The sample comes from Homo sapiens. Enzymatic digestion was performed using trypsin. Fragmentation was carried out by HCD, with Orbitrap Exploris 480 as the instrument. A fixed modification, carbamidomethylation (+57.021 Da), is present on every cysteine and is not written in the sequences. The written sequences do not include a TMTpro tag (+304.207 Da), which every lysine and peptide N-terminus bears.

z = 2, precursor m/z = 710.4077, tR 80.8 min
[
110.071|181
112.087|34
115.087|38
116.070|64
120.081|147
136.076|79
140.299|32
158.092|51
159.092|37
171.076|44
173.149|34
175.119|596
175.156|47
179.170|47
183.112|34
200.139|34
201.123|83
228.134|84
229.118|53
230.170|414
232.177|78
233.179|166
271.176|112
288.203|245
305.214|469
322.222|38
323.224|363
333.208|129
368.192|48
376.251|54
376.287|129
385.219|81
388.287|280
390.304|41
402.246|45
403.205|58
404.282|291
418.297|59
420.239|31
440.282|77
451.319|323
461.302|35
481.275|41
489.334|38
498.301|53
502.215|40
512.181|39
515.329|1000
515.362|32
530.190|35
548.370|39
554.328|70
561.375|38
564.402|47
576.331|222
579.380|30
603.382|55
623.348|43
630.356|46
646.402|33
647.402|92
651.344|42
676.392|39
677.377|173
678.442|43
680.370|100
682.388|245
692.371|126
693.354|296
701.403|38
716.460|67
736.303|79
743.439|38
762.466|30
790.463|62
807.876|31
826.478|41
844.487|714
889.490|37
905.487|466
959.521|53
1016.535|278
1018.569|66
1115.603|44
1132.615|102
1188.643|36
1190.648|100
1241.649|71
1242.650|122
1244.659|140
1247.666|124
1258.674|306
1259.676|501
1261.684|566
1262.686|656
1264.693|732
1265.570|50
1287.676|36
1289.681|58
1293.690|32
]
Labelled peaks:
imm R-17 112.087
y1-17 158.092
y1 175.119
y2-17 271.176
y2 288.203
tag ion 305.214
a1 376.287
y3-17 385.219
y3 402.246
b1 404.282
b2 461.302
y4-17 498.301
y4 515.329
b3 576.331
y5 630.356
b4 677.377
parent-18^2 701.403
y6 743.439
a5 762.466
b5 790.463
y7-18 826.478
y7 844.487
b6 905.487
y8 959.521
y9 1016.535
b7 1018.569
b8 1132.615
Possible sequences: {"VGDTLN(+0.98)LNLR": "firm"}
Mods: deamidation on N6 | Elemental formula: C55[13C]7H107N15[15N]2O20 | Calculated monoisotopic mass: 1418.8054 Da | Precursor mass error: -3.2 ppm | Intensity explained: 39% | Neutral mass: 1418.801 Da | Order taken from the database: none